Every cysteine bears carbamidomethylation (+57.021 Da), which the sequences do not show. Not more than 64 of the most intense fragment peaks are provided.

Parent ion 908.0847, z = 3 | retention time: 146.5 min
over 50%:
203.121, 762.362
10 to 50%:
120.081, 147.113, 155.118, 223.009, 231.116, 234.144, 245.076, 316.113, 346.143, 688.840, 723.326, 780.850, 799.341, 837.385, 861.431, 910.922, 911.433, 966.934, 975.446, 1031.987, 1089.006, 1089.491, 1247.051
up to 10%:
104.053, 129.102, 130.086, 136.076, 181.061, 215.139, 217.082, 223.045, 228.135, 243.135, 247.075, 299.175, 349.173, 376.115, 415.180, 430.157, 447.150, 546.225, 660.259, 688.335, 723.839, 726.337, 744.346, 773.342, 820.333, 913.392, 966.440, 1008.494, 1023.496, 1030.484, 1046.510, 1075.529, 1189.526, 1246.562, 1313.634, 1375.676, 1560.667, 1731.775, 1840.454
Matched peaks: immonium M = 104.053, immonium F = 120.081, y1-H2O+ = 129.102, y1-NH3+ = 130.086, y1+ = 147.113, a2+ = 203.121, int. LE-CO = 215.139, int. TD = 217.082, int. NL = 228.135, b2+ = 231.116, y2+ = 234.144, int. LE = 243.135, int. DE = 245.076, int. MD = 247.075, int. DEA = 316.113, b3+ = 346.143, y3+ = 349.173, int. MDE = 376.115, int. DEAN = 430.157, b5+ = 546.225, b6+ = 660.259, y14++ = 723.839, y8-H2O+ = 744.346, y8+ = 762.362, b7+ = 773.342, y15++ = 780.850, y16++ = 837.385, y9+ = 861.431, y17++ = 910.922, y18-H2O++ = 966.440, y18-NH3++ = 966.934, y18++ = 975.446, y10+ = 1008.494, y19++ = 1031.987, y20++ = 1089.006, y23++ = 1246.562, y15+ = 1560.667
Sequence: VMDEANLEFLNN[Deamidated]GEHFVPSAGTDSK - leaning, 70%; else VMDEANLEFLN[Deamidated]NGEHFVPSAGTDSK - doubtful, 25%
These differ only in where the modification sits.
Protein match: Solute carrier organic anion transporter family member 1B3 (SLCO1B3, Q9NPD5)
Position in protein: 665-689
Observed mass: 2721.232 Da

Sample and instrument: Derived from Homo sapiens. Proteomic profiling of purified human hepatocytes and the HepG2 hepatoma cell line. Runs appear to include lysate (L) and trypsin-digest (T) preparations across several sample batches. Experimental condition: method: Q Exactive, LC-MS/MS. The protease here was trypsin. Fragmentation was carried out by HCD.